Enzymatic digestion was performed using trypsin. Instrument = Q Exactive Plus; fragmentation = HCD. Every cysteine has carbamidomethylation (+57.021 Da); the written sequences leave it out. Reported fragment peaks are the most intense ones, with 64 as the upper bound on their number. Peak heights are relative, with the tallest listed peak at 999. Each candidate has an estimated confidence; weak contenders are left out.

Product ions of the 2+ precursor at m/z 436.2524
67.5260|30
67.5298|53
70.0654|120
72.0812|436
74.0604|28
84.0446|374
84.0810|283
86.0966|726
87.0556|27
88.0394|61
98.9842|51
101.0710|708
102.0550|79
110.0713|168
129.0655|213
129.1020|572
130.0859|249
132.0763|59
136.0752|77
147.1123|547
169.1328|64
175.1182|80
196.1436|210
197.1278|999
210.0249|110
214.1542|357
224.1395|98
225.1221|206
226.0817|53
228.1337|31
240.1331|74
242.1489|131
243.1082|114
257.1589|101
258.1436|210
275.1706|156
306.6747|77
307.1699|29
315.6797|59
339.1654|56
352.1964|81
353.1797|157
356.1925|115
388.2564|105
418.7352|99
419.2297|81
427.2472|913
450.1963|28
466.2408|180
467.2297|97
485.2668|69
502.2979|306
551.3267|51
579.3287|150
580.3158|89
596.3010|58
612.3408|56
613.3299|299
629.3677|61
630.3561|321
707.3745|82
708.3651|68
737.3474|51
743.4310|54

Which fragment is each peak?
84.0446  imm(Q-NH3)
84.0810  imm(K-NH3)
86.0966  imm(L/I)
87.0556  imm(N)
101.0710  a1
129.1020  y1-H2O
130.0859  y1-NH3
147.1123  y1
214.1542  a2
224.1395  b2-H2O
225.1221  b2-NH3
228.1337  int. NL
242.1489  b2
243.1082  int. QN
257.1589  y2-H2O
258.1436  y2-NH3
275.1706  y2
307.1699  y5-NH3²⁺
315.6797  y5²⁺
352.1964  b3-H2O
353.1797  b3-NH3
356.1925  int. IQN
388.2564  y3
427.2472  prec-H2O²⁺
466.2408  b4-H2O
467.2297  b4-NH3
485.2668  y4-NH3
502.2979  y4
579.3287  b5-H2O
580.3158  b5-NH3
613.3299  y5-NH3
630.3561  y5
707.3745  b6-H2O
708.3651  b6-NH3
743.4310  y6

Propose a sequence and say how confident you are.
QIQNLQK
Confidence in the match: 0.99